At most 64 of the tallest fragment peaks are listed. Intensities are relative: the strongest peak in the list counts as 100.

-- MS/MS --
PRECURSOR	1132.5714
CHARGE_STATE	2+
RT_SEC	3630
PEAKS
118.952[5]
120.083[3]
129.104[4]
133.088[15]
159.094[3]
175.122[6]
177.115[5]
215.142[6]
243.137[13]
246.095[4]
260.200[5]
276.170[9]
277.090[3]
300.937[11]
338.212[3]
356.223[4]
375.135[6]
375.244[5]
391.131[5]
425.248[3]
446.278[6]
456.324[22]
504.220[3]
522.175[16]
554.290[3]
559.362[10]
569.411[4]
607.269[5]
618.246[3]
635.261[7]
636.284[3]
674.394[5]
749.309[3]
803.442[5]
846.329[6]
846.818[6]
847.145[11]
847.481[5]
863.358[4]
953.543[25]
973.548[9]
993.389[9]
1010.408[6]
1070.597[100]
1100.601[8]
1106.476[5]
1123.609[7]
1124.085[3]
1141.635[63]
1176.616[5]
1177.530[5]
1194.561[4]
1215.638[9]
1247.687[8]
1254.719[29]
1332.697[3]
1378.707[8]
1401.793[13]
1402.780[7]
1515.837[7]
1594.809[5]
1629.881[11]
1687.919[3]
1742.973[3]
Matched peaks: 120.08 F immonium; 175.12 y1+; 215.14 int(LE-CO); 243.14 int(LE); 246.10 b2+; 276.17 y2+; 277.09 int(EM(+15.99)); 375.14 b3+; 375.24 y3+; 391.13 int(NEM(+15.99)); 446.28 y4+; 504.22 int(NEM(+15.99)I); 522.18 b4+; 559.36 y5+; 607.27 a5+; 635.26 b5+; 674.39 y6+; 749.31 b6+; 803.44 y7+; 846.33 b7-NH3+; 863.36 b7+; 973.55 y9+; 993.39 b8-NH3+; 1070.60 y10+; 1106.48 b9-NH3+; 1141.64 y11+; 1254.72 y12+; 1401.79 y13+; 1515.84 y14+; 1629.88 y15+; 1742.97 y16+
Call: MNEM(+15.99)INNFIAPGLEDLAVTR
Est. probability: 95%
Elemental formula: C97H158N26O32S2 | Monoisotopic mass: 2263.0977 Da | Mass error: +13.5 ppm | Share of listed intensity explained: 63% | Bonds covered: 17 of 19 | Precursor neutral mass: 2263.128 Da | Residues whose order the peaks leave open: M1-N2, G12-L13

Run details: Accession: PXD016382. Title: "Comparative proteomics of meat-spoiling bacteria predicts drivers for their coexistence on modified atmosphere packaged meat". The sample: material: bacterial cells; medium: meat simulation medium; time: exponential growth phase. Enzymatic digestion was performed using trypsin. Note that the data were acquired on Q Exactive HF-X with HCD fragmentation.